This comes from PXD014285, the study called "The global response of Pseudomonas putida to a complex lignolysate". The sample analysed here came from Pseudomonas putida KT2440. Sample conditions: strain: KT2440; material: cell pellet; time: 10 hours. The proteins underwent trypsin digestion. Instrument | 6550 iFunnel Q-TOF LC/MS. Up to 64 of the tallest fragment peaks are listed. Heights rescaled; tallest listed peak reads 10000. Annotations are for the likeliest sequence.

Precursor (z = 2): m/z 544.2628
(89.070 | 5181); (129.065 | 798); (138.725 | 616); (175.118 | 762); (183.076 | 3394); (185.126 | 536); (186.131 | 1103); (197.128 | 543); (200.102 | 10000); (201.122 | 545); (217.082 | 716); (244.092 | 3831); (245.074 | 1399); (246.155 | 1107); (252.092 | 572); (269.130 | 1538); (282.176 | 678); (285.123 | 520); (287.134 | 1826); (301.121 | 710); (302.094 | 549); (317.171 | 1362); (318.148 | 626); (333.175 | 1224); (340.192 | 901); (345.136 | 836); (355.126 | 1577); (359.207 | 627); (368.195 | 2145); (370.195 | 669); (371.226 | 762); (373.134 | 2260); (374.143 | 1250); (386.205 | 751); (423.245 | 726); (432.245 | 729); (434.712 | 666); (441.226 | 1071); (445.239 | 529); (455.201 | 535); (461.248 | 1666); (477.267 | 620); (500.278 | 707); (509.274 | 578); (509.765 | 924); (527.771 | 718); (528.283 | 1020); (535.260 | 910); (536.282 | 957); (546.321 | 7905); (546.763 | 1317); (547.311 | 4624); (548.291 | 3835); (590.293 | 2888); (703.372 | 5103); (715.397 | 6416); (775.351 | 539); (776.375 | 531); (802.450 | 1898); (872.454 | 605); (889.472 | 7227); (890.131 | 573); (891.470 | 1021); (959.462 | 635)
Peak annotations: y3 +ADK (333.18) | y4 +V (432.25) | y7 +PSV (715.40) | y9 +DE (959.46) | b2 +AG (129.07) | b3 +D (244.09) | b4 +E (373.13) | b4-H2O (355.13) | a4 (345.14) | precursor-H2O++ (535.26)
Top candidate: AGDEPSVVADK (98%)
Intensity explained: 18%; Backbone bonds with an ion: 5 of 10; Protein match: Chaperonin GroEL (groEL, Q88N55); Protein positions: 458-468; Taxon: Pseudomonas putida; Observed mass: 1086.511 Da; Residues the ladder does not order: A1-G2, P5-V7, A9-K11